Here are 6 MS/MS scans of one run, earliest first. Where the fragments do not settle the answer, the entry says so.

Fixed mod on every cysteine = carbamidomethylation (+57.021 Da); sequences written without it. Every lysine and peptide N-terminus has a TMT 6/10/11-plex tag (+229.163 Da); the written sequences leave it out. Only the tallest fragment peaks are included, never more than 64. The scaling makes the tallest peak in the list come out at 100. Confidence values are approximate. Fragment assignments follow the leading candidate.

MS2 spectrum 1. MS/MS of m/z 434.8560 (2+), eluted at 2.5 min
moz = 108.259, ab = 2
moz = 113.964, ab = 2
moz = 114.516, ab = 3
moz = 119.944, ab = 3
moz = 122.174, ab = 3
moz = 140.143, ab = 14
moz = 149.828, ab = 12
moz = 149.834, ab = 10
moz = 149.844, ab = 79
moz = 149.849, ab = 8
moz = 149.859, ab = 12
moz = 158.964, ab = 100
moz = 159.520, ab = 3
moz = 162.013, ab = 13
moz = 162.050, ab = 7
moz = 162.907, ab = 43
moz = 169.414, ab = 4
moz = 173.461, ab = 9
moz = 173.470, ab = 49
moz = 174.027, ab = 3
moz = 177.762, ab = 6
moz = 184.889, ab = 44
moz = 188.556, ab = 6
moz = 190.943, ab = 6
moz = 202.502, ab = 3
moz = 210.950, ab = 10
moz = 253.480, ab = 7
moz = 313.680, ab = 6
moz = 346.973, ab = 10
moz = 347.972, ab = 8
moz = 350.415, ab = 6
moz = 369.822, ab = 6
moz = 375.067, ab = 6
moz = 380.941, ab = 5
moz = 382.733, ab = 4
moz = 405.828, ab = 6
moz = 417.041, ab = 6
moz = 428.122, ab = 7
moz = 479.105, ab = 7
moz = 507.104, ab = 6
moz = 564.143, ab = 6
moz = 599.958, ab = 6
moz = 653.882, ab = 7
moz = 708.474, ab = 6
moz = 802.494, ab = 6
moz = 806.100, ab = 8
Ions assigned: no ion series assigned
Top candidate: no peptide assigned
Measured neutral mass: 867.697 Da

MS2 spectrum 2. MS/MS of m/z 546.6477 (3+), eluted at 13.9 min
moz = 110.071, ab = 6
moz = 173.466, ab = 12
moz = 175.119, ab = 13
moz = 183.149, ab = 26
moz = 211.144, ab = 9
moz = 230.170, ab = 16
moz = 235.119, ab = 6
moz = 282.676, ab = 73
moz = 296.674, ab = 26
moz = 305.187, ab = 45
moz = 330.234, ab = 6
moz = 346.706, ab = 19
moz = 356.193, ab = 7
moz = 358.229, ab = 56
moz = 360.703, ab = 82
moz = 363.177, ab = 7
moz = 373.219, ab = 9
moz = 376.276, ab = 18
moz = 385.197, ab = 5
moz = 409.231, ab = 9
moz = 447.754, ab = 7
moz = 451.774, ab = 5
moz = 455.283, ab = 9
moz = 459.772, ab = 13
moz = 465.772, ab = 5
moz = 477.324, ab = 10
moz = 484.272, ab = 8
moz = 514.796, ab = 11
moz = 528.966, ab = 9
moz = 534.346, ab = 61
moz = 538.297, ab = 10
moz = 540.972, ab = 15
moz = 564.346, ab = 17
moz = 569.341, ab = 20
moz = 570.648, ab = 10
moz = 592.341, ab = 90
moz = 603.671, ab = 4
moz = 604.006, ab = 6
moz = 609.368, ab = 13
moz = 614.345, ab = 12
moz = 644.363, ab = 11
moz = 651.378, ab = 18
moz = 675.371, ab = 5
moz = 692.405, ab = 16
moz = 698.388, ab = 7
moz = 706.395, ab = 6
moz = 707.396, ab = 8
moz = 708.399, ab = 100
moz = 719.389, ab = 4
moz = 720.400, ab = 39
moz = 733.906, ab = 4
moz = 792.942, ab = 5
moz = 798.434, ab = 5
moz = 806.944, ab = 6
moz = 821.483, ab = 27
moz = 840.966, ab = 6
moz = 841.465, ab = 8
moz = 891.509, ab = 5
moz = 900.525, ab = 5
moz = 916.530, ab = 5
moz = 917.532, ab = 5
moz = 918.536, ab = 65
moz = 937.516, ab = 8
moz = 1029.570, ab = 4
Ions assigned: no ion series assigned
Top candidate: no peptide assigned
Measured neutral mass: 1636.921 Da

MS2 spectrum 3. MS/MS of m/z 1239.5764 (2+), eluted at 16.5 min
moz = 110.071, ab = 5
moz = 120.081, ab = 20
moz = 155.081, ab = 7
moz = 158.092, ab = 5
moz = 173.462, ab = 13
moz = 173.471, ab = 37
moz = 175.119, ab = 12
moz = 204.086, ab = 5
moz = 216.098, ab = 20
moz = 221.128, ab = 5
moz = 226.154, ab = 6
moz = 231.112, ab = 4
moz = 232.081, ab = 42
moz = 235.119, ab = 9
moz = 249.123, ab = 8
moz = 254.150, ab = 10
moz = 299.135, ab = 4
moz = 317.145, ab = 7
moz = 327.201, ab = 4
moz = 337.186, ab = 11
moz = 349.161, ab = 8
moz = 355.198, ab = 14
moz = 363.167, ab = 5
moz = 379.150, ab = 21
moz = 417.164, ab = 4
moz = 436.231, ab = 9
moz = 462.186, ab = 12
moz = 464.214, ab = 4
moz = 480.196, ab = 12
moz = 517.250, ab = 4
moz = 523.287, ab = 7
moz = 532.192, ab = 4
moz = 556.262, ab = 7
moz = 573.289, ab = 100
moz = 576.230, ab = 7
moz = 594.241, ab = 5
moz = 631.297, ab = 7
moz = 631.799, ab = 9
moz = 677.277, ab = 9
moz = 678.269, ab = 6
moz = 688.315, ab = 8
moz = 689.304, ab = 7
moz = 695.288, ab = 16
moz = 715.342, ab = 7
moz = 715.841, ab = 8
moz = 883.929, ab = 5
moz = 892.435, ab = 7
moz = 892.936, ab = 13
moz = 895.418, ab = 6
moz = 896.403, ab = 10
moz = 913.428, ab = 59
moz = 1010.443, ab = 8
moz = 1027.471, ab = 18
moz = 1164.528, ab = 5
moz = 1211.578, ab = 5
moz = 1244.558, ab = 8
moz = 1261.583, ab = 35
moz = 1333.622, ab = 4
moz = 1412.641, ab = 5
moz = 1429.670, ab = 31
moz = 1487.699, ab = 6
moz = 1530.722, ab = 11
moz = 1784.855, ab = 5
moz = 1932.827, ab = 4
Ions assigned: no ion series assigned
Top candidate: no confident match
Measured neutral mass: 2477.138 Da

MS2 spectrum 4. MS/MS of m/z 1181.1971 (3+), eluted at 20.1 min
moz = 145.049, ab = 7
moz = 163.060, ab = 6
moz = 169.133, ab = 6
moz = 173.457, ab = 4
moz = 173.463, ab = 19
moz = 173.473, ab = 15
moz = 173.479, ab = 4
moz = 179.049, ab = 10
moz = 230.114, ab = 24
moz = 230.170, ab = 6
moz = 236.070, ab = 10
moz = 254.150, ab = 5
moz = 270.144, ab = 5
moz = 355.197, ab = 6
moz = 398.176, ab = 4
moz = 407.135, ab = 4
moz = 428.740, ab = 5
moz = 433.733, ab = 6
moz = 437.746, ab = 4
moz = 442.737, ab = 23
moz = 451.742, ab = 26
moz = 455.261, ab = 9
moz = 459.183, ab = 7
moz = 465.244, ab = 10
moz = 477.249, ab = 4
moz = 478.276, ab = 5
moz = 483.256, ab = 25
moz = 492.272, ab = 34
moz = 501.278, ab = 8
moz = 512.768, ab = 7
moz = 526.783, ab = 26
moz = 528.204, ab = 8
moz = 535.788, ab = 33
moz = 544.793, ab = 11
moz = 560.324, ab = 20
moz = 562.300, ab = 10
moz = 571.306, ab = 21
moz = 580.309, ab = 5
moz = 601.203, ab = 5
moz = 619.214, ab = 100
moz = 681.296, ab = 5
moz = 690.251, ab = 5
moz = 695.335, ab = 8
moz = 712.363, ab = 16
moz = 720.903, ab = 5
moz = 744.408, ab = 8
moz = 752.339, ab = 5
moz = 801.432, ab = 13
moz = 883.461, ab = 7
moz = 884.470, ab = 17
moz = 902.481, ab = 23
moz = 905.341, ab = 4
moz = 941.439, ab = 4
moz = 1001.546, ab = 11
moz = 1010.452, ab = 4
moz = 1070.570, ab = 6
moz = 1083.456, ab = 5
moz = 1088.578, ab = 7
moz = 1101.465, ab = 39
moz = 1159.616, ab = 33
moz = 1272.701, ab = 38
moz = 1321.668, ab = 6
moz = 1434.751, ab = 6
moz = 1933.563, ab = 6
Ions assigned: no ion series assigned
Top candidate: unknown
Measured neutral mass: 3540.569 Da

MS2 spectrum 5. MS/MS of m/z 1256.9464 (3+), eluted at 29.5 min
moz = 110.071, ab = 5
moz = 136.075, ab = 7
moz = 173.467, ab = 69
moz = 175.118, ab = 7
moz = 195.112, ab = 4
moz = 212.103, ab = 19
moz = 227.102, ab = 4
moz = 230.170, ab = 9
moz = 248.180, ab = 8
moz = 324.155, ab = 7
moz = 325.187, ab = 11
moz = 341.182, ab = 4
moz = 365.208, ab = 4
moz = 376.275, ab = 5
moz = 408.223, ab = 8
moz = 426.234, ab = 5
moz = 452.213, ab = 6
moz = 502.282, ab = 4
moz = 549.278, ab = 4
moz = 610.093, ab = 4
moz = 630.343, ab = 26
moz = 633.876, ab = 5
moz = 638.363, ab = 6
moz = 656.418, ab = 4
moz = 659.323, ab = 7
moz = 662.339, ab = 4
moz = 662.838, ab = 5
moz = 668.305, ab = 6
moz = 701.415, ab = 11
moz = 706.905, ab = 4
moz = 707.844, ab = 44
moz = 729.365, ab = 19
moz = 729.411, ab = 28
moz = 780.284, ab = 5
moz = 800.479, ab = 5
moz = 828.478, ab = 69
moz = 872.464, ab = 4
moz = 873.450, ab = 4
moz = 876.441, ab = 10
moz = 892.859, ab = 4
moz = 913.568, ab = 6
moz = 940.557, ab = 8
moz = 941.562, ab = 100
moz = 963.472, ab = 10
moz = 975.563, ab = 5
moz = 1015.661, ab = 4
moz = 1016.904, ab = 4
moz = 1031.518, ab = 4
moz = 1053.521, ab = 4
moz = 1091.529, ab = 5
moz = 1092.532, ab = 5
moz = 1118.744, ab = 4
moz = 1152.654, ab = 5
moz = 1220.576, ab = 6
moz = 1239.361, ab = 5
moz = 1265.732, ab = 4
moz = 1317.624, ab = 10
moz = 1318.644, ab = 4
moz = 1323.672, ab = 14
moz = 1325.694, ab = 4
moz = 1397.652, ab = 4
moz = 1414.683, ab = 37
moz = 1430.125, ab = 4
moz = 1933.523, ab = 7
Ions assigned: no ion series assigned
Top candidate: no peptide assigned
Measured neutral mass: 3767.817 Da

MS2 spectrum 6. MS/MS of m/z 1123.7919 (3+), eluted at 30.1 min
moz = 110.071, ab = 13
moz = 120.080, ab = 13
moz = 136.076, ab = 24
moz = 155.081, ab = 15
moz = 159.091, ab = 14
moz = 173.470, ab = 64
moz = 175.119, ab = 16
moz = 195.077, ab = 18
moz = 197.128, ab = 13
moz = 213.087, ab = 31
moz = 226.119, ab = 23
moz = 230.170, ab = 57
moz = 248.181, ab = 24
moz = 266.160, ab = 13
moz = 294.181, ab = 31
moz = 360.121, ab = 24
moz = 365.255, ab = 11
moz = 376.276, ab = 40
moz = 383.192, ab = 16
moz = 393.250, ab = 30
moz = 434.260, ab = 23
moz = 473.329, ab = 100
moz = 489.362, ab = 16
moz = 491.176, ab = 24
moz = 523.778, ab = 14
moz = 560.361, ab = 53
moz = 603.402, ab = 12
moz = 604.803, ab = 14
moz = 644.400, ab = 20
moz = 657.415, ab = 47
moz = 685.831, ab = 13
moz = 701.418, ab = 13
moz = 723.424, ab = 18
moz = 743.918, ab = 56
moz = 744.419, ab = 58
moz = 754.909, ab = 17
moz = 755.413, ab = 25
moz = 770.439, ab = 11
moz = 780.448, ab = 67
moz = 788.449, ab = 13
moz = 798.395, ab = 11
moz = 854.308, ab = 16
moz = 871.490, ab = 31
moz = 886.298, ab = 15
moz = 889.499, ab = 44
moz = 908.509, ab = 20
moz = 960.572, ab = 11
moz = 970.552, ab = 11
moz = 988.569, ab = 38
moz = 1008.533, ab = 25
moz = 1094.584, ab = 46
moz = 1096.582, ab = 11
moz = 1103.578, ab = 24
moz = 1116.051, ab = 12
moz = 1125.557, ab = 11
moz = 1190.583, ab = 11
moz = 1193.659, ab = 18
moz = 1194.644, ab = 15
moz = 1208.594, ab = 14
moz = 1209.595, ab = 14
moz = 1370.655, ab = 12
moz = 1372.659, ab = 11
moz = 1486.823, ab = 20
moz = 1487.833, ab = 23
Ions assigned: no ion series assigned
Top candidate: none found
Measured neutral mass: 3368.354 Da

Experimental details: In terms of species, the sample is from Thermochaetoides thermophila. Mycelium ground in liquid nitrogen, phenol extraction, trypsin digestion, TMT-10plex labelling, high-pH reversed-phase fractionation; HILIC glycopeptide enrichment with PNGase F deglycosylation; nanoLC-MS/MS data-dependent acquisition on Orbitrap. Digested with trypsin. Tandem mass spectra were obtained on Q Exactive Plus by means of HCD fragmentation.